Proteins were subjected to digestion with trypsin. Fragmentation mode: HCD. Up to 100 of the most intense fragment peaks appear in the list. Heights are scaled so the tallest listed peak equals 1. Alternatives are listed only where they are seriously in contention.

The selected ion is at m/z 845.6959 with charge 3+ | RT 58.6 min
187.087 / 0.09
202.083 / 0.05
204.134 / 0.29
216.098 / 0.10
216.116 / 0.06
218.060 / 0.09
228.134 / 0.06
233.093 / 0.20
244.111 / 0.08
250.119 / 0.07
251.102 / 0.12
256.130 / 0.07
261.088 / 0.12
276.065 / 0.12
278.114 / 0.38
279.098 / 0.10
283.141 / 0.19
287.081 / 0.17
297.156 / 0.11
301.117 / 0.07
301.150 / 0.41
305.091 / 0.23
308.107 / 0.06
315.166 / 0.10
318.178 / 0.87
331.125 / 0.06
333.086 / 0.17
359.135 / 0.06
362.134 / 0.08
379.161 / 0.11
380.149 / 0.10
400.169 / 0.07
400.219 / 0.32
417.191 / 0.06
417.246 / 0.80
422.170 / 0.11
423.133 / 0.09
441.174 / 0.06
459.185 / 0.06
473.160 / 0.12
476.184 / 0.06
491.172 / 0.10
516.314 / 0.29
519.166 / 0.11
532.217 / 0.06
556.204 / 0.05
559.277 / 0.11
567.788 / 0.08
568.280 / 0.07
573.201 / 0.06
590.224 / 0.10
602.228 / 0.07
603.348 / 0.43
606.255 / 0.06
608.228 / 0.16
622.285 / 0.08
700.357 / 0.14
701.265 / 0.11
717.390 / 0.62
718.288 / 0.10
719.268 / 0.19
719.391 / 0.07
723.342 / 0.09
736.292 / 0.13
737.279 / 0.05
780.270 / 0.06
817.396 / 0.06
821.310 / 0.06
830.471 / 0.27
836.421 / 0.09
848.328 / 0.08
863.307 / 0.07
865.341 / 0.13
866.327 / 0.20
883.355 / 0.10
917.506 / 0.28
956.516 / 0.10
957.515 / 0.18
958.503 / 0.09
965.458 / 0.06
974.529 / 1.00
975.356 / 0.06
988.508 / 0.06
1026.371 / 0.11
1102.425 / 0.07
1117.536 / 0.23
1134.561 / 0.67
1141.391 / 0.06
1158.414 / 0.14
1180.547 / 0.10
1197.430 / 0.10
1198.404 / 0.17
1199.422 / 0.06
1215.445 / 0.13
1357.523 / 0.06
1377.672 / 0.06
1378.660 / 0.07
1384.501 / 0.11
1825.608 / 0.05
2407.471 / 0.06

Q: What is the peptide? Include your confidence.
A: YNTGGDQFC(cam)DGWC(cam)GSLNSVVNGK, 0.99

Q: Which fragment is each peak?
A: 202.083: internal NS | 204.134: y2 | 216.098: internal NT | 218.060: internal C(cam)G | 228.134: internal LN | 250.119: a2 | 261.088: b2-NH3 | 276.065: internal C(cam)D | 278.114: b2 | 287.081: internal C(cam)GS-H2O | 297.156: internal SLN-H2O | 301.117: internal GDQ | 301.150: y3-NH3 | 305.091: internal C(cam)GS | 308.107: internal FC(cam) | 315.166: internal SLN | 318.178: y3 | 331.125: internal TGGD | 333.086: internal C(cam)DG | 359.135: internal DGW | 362.134: b3-NH3 | 379.161: b3 | 400.219: y4-NH3 | 417.246: y4 | 423.133: internal FC(cam)D | 476.184: b5-NH3 | 491.172: internal WC(cam)GS | 516.314: y5 | 519.166: internal C(cam)DGW | 559.277: y11-NH3(2+) | 567.788: y11(2+) | 590.224: b6-H2O | 603.348: y6 | 608.228: b6 | 700.357: y7-NH3 | 717.390: y7 | 718.288: b7-H2O | 719.268: b7-NH3 | 736.292: b7 | 830.471: y8 | 865.341: b8-H2O | 866.327: b8-NH3 | 883.355: b8 | 917.506: y9 | 956.516: y10-H2O | 957.515: y10-NH3 | 974.529: y10 | 1026.371: b9-NH3 | 1117.536: y11-NH3 | 1134.561: y11 | 1141.391: b10-NH3 | 1158.414: b10 | 1197.430: b11-H2O | 1198.404: b11-NH3 | 1215.445: b11 | 1377.672: y13 | 1384.501: b12-NH3

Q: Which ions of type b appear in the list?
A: b2, b3, b6, b7, b8, b10 and b11.

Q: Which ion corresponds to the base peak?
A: The m/z 974.529 peak is y10, meaning the last 10 residues (GSLNSVVNGK), charge 1+.